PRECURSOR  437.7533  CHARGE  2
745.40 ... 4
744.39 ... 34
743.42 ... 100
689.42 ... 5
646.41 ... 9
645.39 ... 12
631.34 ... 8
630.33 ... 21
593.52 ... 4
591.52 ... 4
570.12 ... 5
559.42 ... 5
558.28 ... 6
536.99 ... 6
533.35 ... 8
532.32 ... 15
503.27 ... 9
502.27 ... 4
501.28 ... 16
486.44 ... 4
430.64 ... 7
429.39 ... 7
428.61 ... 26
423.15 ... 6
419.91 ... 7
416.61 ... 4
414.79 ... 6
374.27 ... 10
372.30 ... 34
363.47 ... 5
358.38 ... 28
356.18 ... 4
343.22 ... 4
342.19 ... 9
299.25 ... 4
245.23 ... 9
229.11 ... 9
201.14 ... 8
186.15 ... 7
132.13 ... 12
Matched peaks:
mz,ion
132.13,y1
374.27,y3
503.27,y4
689.42,y6
186.15,b2
372.30,b4
501.28,b5
630.33,b6
743.42,b7
356.18,y3-H2O
245.23,y2 or a3
428.61,precursor-H2O++
502.27,b5 13C
631.34,b6 13C
744.39,b7 13C
ID: GKSVEEIL 0.99
Mods: none
Calculated monoisotopic mass: 873.4807 Da
Precursor mass error: +12.9 ppm
Explained intensity: 62%
Precursor neutral mass: 873.492 Da
Residues the ladder does not order: G1-K2, S3-V4

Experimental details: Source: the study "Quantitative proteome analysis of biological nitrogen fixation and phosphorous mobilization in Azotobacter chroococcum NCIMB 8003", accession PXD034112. Label-free quantitative proteomics of the free-living diazotroph Azotobacter chroococcum grown under nitrogen-fixing (diazotrophic) and/or phosphorus-mobilizing conditions. Cells were sampled at matched growth and consumption rates to compare proteome changes between conditions. The dataset was later reanalysed to test how statistical methods affect functional enrichment. Sample details: organism: Azotobacter chroococcum; strain: NCIMB 8003; material: cells. Digestion was done with trypsin. Mass spectrometer Orbitrap Fusion, fragmentation CID. Low-resolution MS/MS; allow 0.5 m/z on fragment masses.